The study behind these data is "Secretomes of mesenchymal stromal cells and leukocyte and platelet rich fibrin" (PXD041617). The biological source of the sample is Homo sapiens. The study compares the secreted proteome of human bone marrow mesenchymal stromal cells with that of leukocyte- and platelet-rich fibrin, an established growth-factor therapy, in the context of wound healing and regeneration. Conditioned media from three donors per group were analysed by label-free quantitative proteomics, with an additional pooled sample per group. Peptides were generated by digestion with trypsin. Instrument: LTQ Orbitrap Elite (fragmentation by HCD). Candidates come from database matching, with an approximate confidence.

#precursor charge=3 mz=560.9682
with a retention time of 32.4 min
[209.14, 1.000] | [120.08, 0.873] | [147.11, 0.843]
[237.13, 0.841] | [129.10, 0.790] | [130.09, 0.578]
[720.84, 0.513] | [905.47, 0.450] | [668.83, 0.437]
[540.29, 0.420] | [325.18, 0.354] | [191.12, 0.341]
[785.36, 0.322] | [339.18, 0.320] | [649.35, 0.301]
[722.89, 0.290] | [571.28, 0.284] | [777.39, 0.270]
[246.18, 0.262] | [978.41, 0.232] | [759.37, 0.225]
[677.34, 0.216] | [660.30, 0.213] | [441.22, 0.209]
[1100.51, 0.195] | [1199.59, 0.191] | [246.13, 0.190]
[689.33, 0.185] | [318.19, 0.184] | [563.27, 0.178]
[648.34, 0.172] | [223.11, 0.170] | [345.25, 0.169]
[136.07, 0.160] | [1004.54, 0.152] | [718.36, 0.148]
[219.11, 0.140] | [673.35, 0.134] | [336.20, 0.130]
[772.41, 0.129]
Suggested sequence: HVVFGHVKEGMDVVK
Posterior probability: 99%
Lower-ranked matches: -
Matched intensity: 74% | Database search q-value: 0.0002 | From protein: Peptidyl-prolyl cis-trans isomerase F, mitochondrial (PPIF, P30405) | Position in protein: 168-182 | Neutral mass: 1679.883 Da | Residues the ladder does not order: F4-G5, G10-D12
Ions assigned:
* 120.08 = F immonium
* 129.10 = y1-H2O
* 130.09 = y1-NH3
* 147.11 = y1
* 209.14 = a2
* 237.13 = b2
* 246.18 = y2
* 318.19 = b3-H2O
* 336.20 = b3
* 339.18 = b6++
* 345.25 = y3
* 441.22 = internal-VFGH
* 540.29 = b5
* 648.34 = y6
* 649.35 = a6
* 660.30 = b12-NH3++
* 668.83 = b12++
* 673.35 = y12++
* 677.34 = b6
* 718.36 = b13++
* 722.89 = y13++
* 759.37 = y7-H2O
* 772.41 = y14++
* 777.39 = y7
* 905.47 = y8
* 1004.54 = y9